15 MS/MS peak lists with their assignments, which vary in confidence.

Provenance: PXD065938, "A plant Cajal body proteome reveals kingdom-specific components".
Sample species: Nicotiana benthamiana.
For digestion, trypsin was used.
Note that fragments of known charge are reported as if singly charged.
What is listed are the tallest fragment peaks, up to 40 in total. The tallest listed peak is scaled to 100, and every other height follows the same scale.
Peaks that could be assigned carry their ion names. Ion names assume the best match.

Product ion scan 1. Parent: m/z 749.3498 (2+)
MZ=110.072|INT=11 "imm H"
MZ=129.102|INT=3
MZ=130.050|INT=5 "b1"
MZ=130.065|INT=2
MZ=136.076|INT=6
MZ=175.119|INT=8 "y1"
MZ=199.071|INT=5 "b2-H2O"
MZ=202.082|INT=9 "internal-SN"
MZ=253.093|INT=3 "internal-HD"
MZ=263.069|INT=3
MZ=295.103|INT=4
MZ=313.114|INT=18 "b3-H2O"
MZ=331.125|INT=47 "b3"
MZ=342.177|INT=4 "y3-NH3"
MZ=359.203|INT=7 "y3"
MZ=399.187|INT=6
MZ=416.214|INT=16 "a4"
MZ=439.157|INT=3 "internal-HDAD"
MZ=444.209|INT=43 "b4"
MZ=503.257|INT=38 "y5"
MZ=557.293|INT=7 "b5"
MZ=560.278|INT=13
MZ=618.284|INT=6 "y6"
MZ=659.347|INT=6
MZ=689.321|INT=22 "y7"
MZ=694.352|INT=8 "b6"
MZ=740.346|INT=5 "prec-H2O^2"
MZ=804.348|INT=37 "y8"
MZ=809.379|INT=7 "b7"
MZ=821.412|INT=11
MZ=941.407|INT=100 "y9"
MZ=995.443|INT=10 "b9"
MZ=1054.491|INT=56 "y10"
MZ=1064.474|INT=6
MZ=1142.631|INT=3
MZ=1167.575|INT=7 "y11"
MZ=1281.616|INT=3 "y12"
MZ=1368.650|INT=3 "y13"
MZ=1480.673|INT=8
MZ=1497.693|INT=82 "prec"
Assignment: [Acetyl]-SSNIIHDADGSPSR - 0.99
Monoisotopic mass: 1496.6855 Da; Matched intensity: 89%; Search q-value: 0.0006

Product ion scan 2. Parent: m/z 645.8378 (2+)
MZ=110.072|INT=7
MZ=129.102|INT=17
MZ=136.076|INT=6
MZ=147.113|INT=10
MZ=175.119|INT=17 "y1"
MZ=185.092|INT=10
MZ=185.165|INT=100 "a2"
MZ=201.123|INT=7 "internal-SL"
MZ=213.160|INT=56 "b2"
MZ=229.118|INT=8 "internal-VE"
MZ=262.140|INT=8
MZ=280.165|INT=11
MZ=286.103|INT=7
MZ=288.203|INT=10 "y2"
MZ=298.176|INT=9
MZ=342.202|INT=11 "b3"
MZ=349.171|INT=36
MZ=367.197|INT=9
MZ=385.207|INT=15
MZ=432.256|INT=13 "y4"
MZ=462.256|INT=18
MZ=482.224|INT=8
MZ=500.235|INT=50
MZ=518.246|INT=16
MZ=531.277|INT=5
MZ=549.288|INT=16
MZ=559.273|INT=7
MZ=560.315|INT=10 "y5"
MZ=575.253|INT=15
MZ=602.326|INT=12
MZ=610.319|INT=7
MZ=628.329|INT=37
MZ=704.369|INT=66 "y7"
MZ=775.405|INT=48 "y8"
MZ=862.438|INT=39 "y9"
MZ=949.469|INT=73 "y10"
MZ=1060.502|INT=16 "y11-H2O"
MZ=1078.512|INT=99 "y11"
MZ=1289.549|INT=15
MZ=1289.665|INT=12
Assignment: LVESSAGSQGSLR - 0.99
Monoisotopic mass: 1289.6575 Da; Matched intensity: 61%; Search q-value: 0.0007

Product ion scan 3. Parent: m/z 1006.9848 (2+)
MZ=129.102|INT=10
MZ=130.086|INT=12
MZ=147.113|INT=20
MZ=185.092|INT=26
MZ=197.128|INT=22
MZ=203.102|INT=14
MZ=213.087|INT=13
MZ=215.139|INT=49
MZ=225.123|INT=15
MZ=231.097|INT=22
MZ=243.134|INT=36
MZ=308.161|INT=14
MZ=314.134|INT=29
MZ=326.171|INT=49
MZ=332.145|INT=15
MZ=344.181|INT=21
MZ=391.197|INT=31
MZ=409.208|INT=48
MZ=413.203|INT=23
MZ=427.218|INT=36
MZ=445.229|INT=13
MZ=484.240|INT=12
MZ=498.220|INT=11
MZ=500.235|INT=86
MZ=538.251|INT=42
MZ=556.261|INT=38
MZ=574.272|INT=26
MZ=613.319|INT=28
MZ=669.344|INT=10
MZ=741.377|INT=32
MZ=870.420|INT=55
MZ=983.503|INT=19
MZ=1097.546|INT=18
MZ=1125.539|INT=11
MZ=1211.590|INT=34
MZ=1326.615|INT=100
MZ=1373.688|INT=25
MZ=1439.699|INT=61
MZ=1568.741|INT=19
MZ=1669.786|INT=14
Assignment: not identified

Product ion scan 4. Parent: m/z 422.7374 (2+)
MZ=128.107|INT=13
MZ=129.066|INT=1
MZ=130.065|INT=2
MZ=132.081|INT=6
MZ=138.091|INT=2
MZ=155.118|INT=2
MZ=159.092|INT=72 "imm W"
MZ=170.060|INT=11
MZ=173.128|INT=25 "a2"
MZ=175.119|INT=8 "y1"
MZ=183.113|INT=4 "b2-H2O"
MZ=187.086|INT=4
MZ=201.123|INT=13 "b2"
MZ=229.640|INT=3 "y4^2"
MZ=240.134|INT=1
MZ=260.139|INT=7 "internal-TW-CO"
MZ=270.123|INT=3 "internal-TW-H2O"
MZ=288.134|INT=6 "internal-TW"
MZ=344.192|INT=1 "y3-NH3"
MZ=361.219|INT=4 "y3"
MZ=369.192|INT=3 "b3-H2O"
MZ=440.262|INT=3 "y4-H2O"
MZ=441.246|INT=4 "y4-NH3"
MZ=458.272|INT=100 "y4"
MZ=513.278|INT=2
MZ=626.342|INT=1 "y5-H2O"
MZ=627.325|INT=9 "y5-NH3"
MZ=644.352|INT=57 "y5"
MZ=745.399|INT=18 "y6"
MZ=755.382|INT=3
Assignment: VTWPSVR - 0.95
Monoisotopic mass: 843.4603 Da; Matched intensity: 88%; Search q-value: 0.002

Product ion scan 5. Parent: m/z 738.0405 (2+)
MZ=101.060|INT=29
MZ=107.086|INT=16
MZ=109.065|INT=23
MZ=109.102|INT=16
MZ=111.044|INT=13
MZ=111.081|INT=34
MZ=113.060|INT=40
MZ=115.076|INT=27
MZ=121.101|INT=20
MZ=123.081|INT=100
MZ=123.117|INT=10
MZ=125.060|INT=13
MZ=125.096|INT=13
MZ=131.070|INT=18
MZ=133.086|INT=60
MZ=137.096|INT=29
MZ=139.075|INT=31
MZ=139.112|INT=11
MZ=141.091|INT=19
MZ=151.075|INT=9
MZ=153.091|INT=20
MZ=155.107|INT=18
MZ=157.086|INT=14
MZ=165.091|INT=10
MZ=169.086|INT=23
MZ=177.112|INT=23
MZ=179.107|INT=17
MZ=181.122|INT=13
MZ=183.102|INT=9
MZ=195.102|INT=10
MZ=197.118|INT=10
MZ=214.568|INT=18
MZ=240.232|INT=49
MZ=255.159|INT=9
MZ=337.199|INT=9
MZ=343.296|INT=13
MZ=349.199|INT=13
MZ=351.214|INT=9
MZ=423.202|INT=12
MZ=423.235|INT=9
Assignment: none found

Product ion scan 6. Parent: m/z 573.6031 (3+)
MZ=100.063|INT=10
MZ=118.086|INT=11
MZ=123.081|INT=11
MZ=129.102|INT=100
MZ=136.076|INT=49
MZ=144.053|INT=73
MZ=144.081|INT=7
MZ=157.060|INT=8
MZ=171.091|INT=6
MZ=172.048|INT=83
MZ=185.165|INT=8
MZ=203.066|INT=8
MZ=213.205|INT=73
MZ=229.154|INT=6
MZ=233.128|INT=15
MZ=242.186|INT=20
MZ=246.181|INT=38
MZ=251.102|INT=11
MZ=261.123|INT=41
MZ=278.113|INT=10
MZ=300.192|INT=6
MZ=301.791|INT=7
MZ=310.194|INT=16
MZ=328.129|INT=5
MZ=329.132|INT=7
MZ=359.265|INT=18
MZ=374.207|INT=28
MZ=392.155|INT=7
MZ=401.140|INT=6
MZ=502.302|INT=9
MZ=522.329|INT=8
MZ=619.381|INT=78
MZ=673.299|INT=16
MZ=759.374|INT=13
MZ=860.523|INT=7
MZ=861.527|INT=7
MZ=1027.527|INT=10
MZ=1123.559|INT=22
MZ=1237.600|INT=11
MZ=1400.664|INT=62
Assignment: no peptide assigned

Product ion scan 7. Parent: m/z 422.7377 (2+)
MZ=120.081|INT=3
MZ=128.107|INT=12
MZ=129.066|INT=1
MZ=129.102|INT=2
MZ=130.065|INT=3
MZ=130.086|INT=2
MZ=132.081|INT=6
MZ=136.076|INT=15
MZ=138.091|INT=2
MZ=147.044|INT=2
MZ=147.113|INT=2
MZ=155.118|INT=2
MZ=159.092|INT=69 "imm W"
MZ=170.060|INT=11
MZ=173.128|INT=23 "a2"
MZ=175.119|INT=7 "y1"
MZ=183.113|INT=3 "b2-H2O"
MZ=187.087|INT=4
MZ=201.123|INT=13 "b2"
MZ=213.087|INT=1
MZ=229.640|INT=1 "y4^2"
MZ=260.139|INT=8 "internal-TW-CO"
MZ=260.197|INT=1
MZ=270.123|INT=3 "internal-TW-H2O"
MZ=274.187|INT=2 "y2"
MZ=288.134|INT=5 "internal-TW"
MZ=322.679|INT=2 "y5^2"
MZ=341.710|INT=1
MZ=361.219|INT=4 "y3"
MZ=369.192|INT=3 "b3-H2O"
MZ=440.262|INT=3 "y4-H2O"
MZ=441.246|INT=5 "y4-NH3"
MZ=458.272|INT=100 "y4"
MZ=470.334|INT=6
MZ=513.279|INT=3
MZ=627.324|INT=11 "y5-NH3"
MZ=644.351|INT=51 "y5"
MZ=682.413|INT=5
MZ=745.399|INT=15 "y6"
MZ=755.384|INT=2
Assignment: VTWPSVR - 0.98
Monoisotopic mass: 843.4603 Da; Matched intensity: 79%; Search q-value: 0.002

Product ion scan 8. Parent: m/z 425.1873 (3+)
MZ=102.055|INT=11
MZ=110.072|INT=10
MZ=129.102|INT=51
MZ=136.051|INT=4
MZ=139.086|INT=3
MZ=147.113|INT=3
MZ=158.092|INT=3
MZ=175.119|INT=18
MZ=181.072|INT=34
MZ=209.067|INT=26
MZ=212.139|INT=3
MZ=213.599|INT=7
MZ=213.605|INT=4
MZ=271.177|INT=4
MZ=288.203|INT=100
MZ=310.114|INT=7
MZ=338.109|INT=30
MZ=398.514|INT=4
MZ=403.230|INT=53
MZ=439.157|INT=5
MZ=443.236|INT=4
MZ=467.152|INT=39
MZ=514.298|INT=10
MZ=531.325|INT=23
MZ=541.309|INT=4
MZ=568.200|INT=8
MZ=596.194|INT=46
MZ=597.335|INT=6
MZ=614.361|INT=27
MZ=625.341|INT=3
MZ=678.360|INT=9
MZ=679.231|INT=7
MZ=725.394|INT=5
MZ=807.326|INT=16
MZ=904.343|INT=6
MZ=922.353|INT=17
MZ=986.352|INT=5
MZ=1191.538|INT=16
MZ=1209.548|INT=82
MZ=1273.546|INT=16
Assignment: unidentified

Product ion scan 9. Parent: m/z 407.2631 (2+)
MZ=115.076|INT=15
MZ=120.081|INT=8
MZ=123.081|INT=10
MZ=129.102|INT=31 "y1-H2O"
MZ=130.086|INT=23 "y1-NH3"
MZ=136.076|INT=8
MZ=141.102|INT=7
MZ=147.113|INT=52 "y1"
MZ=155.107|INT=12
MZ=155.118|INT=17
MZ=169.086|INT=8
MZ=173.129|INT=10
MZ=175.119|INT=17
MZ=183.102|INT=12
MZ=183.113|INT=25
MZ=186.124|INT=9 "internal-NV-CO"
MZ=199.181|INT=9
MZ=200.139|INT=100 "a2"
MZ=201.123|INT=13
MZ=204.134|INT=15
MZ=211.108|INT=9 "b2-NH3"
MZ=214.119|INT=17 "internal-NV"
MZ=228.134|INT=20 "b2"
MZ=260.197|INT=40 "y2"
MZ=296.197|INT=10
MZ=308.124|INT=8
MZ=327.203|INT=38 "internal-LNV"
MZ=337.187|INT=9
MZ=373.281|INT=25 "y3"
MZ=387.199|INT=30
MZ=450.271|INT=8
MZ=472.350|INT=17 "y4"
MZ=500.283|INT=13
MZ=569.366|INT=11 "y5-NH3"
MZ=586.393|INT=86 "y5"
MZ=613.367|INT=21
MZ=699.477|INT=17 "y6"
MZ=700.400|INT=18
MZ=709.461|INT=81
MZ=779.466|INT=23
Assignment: NLNVLLK - 0.95
Monoisotopic mass: 812.5120 Da; Matched intensity: 55%; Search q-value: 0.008

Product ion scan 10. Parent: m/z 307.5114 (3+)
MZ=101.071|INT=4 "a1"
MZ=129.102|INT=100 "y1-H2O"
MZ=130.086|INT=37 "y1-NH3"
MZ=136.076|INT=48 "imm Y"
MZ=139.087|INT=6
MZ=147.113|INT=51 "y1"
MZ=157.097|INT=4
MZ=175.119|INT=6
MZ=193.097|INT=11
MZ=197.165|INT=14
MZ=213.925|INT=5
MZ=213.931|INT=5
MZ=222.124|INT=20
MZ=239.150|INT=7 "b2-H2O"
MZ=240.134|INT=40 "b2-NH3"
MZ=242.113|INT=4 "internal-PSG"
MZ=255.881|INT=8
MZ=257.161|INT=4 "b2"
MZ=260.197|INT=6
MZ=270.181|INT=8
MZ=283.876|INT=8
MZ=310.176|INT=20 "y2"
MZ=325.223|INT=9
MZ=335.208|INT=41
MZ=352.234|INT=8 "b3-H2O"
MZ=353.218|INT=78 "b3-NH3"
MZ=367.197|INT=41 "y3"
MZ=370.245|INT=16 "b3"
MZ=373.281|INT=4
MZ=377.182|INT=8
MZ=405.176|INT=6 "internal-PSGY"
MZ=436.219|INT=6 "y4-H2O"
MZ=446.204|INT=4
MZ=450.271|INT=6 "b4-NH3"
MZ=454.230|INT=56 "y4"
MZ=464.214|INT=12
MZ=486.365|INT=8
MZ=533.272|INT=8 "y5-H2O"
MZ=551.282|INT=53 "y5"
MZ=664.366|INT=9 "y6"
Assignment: QKLPSGYK - 0.98
Monoisotopic mass: 919.5127 Da; Matched intensity: 76%; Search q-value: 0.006

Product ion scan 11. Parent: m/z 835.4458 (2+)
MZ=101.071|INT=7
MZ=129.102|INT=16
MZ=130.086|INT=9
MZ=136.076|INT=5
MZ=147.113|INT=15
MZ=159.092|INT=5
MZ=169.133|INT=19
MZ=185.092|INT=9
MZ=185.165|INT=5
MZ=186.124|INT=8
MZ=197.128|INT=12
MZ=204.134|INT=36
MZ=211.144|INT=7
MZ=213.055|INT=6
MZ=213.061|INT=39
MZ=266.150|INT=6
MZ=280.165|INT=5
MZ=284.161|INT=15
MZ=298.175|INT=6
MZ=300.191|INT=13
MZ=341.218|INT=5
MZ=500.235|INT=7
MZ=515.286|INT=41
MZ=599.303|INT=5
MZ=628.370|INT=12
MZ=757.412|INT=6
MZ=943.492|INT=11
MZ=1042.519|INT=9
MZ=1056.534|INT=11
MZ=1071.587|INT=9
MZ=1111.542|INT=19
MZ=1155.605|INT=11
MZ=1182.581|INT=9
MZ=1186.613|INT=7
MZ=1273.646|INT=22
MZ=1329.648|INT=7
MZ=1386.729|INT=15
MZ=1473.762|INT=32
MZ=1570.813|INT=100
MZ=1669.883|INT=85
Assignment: unassigned

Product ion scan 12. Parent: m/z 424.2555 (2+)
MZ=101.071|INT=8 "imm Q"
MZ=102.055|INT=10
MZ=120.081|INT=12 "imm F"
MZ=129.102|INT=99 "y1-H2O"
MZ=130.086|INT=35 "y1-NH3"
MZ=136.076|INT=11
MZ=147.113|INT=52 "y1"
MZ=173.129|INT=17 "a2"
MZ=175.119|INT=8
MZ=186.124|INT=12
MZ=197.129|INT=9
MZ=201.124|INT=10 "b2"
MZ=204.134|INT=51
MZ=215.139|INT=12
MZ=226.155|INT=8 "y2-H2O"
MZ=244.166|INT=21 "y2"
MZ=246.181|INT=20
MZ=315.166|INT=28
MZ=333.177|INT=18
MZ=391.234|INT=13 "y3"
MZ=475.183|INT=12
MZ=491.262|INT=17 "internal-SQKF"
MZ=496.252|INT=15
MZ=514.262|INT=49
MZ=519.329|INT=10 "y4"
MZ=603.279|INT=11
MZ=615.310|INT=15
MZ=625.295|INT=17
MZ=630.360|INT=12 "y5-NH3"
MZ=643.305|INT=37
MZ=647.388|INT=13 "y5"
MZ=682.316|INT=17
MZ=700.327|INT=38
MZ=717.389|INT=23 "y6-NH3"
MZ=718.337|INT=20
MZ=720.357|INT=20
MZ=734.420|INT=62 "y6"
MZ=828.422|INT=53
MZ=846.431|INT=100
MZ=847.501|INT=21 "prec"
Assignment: LSQKFPK - 0.95
Monoisotopic mass: 846.4963 Da; Matched intensity: 43%; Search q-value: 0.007

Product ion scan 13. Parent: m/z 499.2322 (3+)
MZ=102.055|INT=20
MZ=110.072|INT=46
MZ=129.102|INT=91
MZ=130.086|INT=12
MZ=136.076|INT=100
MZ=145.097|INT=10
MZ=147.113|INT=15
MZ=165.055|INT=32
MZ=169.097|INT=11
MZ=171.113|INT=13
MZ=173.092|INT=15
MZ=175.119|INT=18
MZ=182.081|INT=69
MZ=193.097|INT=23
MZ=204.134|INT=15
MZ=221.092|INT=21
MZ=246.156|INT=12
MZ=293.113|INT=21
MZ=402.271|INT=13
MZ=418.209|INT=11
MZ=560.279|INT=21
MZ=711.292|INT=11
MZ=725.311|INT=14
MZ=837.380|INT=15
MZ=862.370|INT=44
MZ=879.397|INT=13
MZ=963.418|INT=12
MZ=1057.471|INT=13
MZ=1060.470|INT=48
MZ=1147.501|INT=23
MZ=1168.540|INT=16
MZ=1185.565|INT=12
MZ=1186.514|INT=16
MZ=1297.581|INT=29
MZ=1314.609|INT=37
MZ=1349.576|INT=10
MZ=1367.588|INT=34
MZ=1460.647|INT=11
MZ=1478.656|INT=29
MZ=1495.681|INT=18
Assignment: none found

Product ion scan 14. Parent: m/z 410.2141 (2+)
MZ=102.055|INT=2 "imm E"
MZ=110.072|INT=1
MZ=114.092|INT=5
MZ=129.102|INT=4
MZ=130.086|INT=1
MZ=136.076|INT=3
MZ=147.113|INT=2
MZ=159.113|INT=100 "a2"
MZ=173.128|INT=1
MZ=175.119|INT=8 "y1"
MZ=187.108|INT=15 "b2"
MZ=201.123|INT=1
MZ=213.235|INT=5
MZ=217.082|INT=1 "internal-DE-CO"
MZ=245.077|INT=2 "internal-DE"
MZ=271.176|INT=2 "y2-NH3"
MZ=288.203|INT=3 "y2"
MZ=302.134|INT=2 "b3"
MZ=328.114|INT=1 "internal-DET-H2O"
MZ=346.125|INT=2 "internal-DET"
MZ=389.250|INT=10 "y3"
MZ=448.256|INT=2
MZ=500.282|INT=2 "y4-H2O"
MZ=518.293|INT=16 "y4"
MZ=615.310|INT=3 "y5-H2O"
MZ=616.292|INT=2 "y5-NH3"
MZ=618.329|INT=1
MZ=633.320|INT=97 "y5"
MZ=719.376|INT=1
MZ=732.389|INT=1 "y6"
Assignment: SVDETLR - 0.95
Monoisotopic mass: 818.4134 Da; Matched intensity: 91%; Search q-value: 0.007

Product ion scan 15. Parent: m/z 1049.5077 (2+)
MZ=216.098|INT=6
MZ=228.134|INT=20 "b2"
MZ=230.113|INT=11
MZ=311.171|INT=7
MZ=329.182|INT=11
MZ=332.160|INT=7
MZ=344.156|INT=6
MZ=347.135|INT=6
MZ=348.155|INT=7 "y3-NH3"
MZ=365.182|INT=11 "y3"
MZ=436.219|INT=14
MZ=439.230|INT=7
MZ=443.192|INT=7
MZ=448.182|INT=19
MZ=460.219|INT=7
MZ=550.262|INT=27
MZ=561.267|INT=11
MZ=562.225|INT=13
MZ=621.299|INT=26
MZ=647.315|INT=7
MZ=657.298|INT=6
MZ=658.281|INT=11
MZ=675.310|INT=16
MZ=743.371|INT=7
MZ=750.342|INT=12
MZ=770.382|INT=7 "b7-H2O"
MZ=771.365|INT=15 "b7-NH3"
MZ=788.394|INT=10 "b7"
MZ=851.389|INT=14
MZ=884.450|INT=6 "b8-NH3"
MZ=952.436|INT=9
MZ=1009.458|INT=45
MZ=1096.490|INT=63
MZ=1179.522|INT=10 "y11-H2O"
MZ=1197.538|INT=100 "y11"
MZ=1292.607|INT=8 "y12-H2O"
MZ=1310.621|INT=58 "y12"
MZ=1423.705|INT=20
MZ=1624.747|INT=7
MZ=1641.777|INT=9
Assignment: NLVSWTSIISGYAM[Oxidation]HGM[Oxidation]AK - 0.50